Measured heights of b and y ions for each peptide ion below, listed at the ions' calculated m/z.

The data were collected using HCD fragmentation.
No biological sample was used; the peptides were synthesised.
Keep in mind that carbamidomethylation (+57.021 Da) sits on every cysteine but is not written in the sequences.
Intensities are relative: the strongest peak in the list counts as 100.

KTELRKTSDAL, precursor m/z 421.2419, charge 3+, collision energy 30
132.102 100 y1
203.139 18 y2
230.150 3 b2
359.193 4 b3
378.740 1 b6^2+
429.264 4 b7^2+
452.267 13 y8^2+
472.780 15 b8^2+
516.788 6 y9^2+
530.293 33 b9^2+
565.812 69 b10^2+
567.312 53 y10^2+
628.378 3 b5
790.442 1 y7

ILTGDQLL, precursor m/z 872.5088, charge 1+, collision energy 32
132.102 16 y1
227.175 67 b2
245.186 10 y2
328.223 15 b3
373.245 16 y3
500.271 22 b5
628.330 100 b6
646.341 34 y6
741.414 28 b7

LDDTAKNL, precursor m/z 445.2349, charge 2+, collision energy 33
132.102 22 y1
229.118 100 b2
246.145 27 y2
344.145 28 b3
374.240 88 y3
445.277 40 y4
516.230 6 b5
546.325 32 y5
644.325 32 b6
661.352 45 y6
758.368 24 b7
776.378 60 y7